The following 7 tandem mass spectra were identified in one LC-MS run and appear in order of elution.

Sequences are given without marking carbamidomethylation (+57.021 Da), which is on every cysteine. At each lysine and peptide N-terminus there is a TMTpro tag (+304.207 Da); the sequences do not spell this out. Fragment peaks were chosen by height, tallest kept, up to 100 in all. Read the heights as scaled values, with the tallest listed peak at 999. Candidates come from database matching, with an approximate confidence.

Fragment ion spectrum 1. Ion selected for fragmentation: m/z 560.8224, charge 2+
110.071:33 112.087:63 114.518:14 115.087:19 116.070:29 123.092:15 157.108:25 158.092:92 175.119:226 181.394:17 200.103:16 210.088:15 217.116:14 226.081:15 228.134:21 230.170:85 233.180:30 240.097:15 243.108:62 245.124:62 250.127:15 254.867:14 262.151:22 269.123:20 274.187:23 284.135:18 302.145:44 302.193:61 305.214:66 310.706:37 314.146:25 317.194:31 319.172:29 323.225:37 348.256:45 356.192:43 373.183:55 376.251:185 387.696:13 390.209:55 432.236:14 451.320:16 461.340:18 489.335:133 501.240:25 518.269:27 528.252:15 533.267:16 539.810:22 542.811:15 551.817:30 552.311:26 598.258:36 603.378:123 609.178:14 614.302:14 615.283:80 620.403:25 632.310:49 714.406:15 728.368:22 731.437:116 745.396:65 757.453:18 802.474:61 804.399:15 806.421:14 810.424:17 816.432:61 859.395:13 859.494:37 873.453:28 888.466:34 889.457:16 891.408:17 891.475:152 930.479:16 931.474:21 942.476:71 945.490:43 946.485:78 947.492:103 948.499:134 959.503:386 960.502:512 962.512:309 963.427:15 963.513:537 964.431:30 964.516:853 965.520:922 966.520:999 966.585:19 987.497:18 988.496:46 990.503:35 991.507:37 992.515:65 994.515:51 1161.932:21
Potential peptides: {"AINQAGSR": "99%"}
Interpreted peaks: R-NH3 immonium = 112.087; y1-H2O = 157.108; y1-NH3 = 158.092; y1 = 175.119; y2-NH3 = 245.124; y2 = 262.151; y3-NH3 = 302.145; intact tag = 305.214; y3 = 319.172; a1 = 348.256; y4-NH3 = 373.183; b1 = 376.251; y4 = 390.209; a2 = 461.340; b2 = 489.335; y5-NH3 = 501.240; y5 = 518.269; precursor-H2O++ = 551.817; precursor-NH3++ = 552.311; b3 = 603.378; y6-H2O = 614.302; y6-NH3 = 615.283; y6 = 632.310; b4-NH3 = 714.406; y7-NH3 = 728.368; b4 = 731.437; y7 = 745.396; b5 = 802.474; b6 = 859.494

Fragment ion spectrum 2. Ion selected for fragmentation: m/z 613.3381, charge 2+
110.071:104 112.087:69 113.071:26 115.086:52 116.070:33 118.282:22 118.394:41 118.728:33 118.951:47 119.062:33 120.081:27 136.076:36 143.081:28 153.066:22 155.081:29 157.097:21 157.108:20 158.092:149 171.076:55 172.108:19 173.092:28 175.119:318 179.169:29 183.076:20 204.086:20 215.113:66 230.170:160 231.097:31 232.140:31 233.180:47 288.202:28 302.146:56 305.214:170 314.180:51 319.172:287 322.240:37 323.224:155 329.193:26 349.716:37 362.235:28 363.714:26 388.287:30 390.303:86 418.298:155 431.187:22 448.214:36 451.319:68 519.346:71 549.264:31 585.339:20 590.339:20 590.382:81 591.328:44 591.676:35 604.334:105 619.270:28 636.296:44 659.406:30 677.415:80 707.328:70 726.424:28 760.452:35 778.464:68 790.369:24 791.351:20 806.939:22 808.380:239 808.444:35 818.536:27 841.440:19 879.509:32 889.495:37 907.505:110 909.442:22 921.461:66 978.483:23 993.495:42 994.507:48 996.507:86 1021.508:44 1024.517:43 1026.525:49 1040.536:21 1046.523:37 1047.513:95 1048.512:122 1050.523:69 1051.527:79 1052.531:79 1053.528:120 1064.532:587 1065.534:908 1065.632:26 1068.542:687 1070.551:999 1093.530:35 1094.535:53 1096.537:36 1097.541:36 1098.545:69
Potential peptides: {"LTASTESGR": "99%"}
Interpreted peaks: R-NH3 immonium = 112.087; y1-H2O = 157.108; y1-NH3 = 158.092; y1 = 175.119; y2-NH3 = 215.113; y2 = 232.140; y3-NH3 = 302.146; intact tag = 305.214; y3 = 319.172; a1 = 390.303; b1 = 418.298; y4-NH3 = 431.187; y4 = 448.214; b2 = 519.346; y5 = 549.264; b3 = 590.382; precursor-H2O++ = 604.334; y6-NH3 = 619.270; y6 = 636.296; b4-H2O = 659.406; b4 = 677.415; y7 = 707.328; b5-H2O = 760.452; b5 = 778.464; y8-H2O = 790.369; y8-NH3 = 791.351; y8 = 808.380; a6 = 879.509; b6-H2O = 889.495; b6 = 907.505

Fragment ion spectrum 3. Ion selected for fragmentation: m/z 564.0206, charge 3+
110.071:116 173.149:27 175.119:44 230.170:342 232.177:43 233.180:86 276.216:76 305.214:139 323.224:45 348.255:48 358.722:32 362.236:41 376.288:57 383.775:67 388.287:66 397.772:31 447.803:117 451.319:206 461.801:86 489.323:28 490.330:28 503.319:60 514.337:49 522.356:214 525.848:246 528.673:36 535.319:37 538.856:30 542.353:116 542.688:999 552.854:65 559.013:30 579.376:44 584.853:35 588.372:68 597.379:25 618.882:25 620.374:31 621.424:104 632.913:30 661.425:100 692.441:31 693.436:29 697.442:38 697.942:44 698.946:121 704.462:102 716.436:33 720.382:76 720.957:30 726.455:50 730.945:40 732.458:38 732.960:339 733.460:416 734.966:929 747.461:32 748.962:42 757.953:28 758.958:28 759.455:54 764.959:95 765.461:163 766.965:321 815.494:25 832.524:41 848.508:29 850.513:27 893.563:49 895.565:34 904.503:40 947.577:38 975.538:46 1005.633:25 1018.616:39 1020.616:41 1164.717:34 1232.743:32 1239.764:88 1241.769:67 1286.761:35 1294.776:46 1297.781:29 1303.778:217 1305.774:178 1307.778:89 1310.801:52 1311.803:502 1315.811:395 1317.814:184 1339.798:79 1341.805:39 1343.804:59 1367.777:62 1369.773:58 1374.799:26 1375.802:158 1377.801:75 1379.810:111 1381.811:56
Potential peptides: {"GKQM[+15.9949]VAK": "90%"}
Interpreted peaks: intact tag = 305.214; b1 = 362.236; b2++ = 397.772; y1 = 451.319; b3++ = 461.801; y2 = 522.356; b4++ = 535.319; precursor-CH4SO+++ = 542.688; b5++ = 584.853; b6++ = 620.374; y3 = 621.424; y4-CH4SO = 704.462; y5-CH4SO = 832.524; b4-CH4SO = 1005.633; y6-NH3 = 1311.803
Looks chimeric with: AQSELAAHQK, charge 3, m/z 564.33; its peaks: y2 = 579.376; y3 = 716.436; b4 = 720.382; b6 = 904.503; b7 = 975.538

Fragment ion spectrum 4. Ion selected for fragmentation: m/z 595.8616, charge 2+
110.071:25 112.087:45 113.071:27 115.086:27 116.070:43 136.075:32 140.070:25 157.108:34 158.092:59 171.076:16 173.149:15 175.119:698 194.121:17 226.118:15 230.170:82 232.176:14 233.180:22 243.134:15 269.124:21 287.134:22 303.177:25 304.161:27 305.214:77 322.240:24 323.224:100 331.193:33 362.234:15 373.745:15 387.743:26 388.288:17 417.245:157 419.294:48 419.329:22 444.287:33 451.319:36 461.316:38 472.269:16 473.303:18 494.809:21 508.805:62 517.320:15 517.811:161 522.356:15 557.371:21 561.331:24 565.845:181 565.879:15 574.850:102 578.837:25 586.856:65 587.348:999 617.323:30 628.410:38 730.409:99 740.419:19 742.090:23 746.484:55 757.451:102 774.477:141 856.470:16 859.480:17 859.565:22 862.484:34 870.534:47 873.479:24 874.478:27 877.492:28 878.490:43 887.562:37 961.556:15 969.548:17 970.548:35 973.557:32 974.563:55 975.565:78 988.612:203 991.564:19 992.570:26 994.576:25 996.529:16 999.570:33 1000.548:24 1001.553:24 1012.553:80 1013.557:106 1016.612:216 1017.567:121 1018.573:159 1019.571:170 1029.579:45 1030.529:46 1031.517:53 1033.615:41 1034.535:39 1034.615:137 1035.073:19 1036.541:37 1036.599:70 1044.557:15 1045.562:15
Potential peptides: {"RLAELER": "85%"}
Interpreted peaks: R-NH3 immonium = 112.087; y1-H2O = 157.108; y1-NH3 = 158.092; y1 = 175.119; int. EL = 243.134; y2-NH3 = 287.134; y2 = 304.161; intact tag = 305.214; b4++ = 387.743; y3 = 417.245; b5++ = 444.287; b1 = 461.316; b6++ = 508.805; b2-NH3 = 557.371; precursor-H2O++ = 586.856; precursor-NH3++ = 587.348; y5 = 617.323; b3-NH3 = 628.410; y6 = 730.409; a4 = 746.484; b4-NH3 = 757.451; b4 = 774.477; a5 = 859.565; b5-NH3 = 870.534; b5 = 887.562; a6 = 988.612; b6-NH3 = 999.570; b6 = 1016.612

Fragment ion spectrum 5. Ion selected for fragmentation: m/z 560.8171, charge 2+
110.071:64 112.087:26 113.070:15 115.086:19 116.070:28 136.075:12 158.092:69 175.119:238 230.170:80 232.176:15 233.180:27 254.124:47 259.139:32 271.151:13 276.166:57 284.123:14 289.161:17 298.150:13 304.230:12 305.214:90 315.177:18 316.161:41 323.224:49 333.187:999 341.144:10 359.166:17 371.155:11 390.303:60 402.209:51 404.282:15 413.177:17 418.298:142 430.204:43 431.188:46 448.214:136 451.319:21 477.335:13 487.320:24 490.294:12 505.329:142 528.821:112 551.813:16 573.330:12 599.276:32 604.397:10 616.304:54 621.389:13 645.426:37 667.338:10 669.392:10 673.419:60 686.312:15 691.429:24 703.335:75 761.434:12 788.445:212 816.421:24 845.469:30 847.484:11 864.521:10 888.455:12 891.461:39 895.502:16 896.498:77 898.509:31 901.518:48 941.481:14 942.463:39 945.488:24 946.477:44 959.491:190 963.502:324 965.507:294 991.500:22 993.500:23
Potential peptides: {"LSPADGTR": "99%"}
Interpreted peaks: R-NH3 immonium = 112.087; y1-NH3 = 158.092; y1 = 175.119; y2-NH3 = 259.139; y2 = 276.166; int. PAD = 284.123; intact tag = 305.214; y3-H2O = 315.177; y3-NH3 = 316.161; y3 = 333.187; int. PADG = 341.144; int. SPAD = 371.155; a1 = 390.303; b1 = 418.298; y4-H2O = 430.204; y4-NH3 = 431.188; y4 = 448.214; a2 = 477.335; b2-H2O = 487.320; b2 = 505.329; precursor-H2O++ = 551.813; y6-NH3 = 599.276; y6 = 616.304; a4 = 645.426; b4 = 673.419; y7-NH3 = 686.312; y7 = 703.335; b5 = 788.445; b6 = 845.469

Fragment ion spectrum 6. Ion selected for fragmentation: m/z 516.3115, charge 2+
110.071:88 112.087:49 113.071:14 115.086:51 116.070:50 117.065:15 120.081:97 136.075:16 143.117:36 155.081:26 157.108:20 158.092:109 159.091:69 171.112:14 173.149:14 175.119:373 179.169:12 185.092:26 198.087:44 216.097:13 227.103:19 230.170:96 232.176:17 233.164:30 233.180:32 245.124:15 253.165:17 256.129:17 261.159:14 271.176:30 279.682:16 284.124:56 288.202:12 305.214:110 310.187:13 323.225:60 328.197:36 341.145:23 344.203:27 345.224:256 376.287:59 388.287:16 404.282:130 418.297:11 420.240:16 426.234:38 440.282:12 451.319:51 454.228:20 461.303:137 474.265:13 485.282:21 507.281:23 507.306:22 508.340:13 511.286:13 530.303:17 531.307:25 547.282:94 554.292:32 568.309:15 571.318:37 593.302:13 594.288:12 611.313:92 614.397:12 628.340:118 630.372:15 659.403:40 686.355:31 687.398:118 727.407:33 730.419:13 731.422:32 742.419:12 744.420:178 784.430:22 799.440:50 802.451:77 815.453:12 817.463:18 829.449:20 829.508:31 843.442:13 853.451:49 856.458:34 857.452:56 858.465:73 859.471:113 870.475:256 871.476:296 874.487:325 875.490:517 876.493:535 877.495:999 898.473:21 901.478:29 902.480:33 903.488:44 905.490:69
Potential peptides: {"VGPEGLR": "99%"}
Interpreted peaks: R-NH3 immonium = 112.087; y1-H2O = 157.108; y1-NH3 = 158.092; y1 = 175.119; y2-NH3 = 271.176; int. GPE = 284.124; y2 = 288.202; intact tag = 305.214; y3-NH3 = 328.197; int. GPEG = 341.145; y3 = 345.224; a1 = 376.287; b1 = 404.282; b2 = 461.303; y4 = 474.265; precursor-H2O++ = 507.306; y5-NH3 = 554.292; y5 = 571.318; y6-NH3 = 611.313; y6 = 628.340; a4 = 659.403; b4 = 687.398; b5 = 744.420

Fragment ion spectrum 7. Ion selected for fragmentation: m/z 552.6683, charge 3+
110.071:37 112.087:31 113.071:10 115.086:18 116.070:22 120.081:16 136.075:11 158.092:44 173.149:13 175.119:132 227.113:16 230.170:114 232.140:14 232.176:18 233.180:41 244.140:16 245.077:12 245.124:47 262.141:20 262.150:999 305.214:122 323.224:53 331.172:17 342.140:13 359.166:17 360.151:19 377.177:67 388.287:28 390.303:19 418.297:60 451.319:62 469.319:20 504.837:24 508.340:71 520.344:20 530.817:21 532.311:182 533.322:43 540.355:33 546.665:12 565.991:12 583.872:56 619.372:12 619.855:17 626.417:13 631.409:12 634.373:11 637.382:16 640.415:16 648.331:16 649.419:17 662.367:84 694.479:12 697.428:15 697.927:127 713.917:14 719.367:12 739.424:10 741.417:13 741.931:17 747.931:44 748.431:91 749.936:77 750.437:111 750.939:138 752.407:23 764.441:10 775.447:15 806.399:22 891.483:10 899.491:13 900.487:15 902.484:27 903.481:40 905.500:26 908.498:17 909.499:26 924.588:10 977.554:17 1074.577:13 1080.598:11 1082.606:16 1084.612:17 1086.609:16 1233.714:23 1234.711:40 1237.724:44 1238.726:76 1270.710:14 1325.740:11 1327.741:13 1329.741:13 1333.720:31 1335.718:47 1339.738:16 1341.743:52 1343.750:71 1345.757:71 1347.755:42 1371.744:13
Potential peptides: {"LKSATGSEVR": "90%"}
Interpreted peaks: R-NH3 immonium = 112.087; y1-NH3 = 158.092; y1 = 175.119; intact tag = 305.214; a1 = 390.303; b1 = 418.297; b3++ = 469.319; b4++ = 504.837; precursor-H2O+++ = 546.665; b6++ = 583.872; y9++ = 619.855; y6 = 648.331; y7 = 719.367; y8 = 806.399

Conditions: Organism: Homo sapiens. The peptides come from proteins digested with trypsin. Fragment spectra were generated by HCD and measured on Orbitrap Exploris 480.